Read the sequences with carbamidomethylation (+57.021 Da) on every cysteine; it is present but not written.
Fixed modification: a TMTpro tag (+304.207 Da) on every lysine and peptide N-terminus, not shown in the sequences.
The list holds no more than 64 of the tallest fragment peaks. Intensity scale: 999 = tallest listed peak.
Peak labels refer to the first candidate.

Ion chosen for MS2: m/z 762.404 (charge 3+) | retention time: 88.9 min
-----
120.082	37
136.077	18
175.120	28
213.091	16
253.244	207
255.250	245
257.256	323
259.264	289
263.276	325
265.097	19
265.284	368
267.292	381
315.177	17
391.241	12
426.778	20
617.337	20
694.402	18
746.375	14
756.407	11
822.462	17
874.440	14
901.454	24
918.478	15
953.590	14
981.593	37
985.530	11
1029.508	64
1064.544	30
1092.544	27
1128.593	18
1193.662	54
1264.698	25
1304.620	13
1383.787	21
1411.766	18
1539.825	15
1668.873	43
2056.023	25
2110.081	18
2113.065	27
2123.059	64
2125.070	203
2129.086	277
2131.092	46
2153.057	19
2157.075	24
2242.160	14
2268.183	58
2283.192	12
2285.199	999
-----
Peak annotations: 120.082 (Imm-F), 175.120 (y1), 426.778 (b2++), 617.337 (y6), 746.375 (y7), 756.407 (prec-H2O+++), 874.440 (y8), 953.590 (a3), 981.593 (b3), 1092.544 (y10), 1193.662 (b5), 1264.698 (b6), 1304.620 (y12), 1411.766 (b7), 1539.825 (b8), 1668.873 (b9), 2285.199 (prec)
Best candidate: KDEPDAFQELGTGNR
Conf.: 90%
PTMs: only the fixed ones
Chemical formula: C86[13C]14H159N23[15N]4O33
Calculated monoisotopic mass: 2284.1945 Da
Matched intensity: 30%
Backbone bonds with an ion: 8 of 14
Residues the ladder does not order: K1-D2, P4-D5, L10-N14

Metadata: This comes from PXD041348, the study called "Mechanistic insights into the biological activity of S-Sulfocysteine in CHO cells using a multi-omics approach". The origin of the sample is Cricetulus griseus. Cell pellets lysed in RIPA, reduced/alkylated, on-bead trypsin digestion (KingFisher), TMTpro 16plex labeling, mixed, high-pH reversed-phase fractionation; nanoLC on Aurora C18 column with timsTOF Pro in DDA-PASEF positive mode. Experimental condition: run type: fraction series; strain: CHO-K1 GS; material: cells; extract: tryptic peptides, high pH reversed-phase fraction; fraction: fraction 2. Peptides were generated by digestion with trypsin. Mass spectrometer used: timsTOF Pro.